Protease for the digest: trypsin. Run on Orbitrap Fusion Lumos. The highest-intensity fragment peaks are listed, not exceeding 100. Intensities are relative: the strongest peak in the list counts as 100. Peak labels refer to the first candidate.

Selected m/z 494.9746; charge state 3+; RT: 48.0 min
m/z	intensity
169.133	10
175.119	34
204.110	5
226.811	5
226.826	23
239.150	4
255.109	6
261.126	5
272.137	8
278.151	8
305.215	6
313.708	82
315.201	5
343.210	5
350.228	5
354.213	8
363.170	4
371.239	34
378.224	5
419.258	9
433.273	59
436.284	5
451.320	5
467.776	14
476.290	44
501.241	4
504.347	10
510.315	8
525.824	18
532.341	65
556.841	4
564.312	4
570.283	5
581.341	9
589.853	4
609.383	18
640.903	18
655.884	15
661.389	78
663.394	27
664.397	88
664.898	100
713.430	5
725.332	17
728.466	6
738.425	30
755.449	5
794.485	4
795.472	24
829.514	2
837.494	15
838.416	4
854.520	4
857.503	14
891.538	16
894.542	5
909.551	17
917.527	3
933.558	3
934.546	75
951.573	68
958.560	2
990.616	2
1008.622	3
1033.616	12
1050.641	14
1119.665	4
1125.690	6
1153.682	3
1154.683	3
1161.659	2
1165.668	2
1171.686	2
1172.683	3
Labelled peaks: 175.119 = y1 | 305.215 = tag ion | 313.708 = y5++ | 354.213 = y3-NH3 | 371.239 = y3 | 433.273 = b1 | 467.776 = y8-NH3++ | 476.290 = y8++ | 504.347 = a2 | 510.315 = y4-NH3 | 525.824 = y9++ | 532.341 = b2 | 556.841 = b7++ | 581.341 = int. PVEVR | 609.383 = y5-NH3 | 728.466 = b4 | 738.425 = y6-NH3 | 755.449 = y6 | 829.514 = a5 | 837.494 = y7-NH3 | 854.520 = y7 | 857.503 = b5 | 933.558 = y8-H2O | 934.546 = y8-NH3 | 951.573 = y8 | 1033.616 = y9-NH3 | 1050.641 = y9
Ranking: {"[+304.2071]-QVPVEVRPVR": 0.99}
Chemical formula: C60[13C]7H116N18[15N]2O17 | Theoretical neutral mass: 1481.9003 Da | Matched intensity: 53% | Bond coverage: 7 of 9 | Neutral mass: 1481.902 Da | Order not fixed by the main ion series: V6-R7, P8-V9